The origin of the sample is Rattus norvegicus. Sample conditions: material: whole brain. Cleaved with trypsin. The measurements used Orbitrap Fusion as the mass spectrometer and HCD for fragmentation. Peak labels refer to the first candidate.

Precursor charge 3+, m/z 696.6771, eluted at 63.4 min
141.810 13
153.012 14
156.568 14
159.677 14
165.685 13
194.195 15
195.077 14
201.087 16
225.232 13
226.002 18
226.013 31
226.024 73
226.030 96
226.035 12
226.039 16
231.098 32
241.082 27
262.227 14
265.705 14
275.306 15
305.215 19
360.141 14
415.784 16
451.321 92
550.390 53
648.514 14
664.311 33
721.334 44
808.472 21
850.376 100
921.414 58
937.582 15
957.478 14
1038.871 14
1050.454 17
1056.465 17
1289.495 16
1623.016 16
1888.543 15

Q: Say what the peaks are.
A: 305.22 = whole tag; 360.14 = ETE internal; 451.32 = y1; 550.39 = y2; 664.31 = b3; 721.33 = b4; 808.47 = y4; 850.38 = b5; 921.41 = b6; 1050.45 = b7

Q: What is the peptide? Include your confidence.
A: [TMTpro]-DDEGEAETEEEVK[TMTpro]
Conf.: near certain, 99%
Also possible: none close